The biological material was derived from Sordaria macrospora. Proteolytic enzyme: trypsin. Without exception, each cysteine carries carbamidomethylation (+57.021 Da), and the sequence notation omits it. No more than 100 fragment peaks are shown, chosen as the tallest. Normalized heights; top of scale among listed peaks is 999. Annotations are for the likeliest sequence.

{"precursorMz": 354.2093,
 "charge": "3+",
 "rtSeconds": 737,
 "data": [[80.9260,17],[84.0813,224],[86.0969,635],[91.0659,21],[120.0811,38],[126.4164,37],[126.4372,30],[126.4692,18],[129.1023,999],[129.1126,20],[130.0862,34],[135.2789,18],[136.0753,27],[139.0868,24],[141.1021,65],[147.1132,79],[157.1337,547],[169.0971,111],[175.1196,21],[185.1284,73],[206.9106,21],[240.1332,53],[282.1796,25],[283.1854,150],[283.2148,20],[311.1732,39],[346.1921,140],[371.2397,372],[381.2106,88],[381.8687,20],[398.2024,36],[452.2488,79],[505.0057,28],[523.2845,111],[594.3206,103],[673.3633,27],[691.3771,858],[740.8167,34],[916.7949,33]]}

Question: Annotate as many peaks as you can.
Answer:
147.1132: y1
381.2106: y3
452.2488: y4
523.2845: y5
594.3206: y6
691.3771: y7
346.1921: y7++
185.1284: b2
129.1023: y1-H2O
130.0862: y1-NH3
673.3633: y7-H2O
157.1337: a2
141.1021: internal PA-CO
169.0971: internal PA
240.1332: internal PAA
311.1732: internal PAAA
398.2024: internal PAAAS
84.0813: imm. K-NH3
86.0969: imm. L/I
120.0811: imm. F

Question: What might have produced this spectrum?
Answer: ALGKPAAASFK
Estimated probability: 99%

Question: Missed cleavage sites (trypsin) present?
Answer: Count: 0.

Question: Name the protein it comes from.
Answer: MGS-like domain-containing protein (SMACR_05730, A0A8S8ZBR0), residues 255 to 265.

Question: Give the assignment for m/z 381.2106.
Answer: The peak at m/z 381.2106 is the ion y3, which here means the last 3 residues (SFK), charge 1+.

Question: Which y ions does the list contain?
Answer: y1, y3, y4, y5, y6 and y7.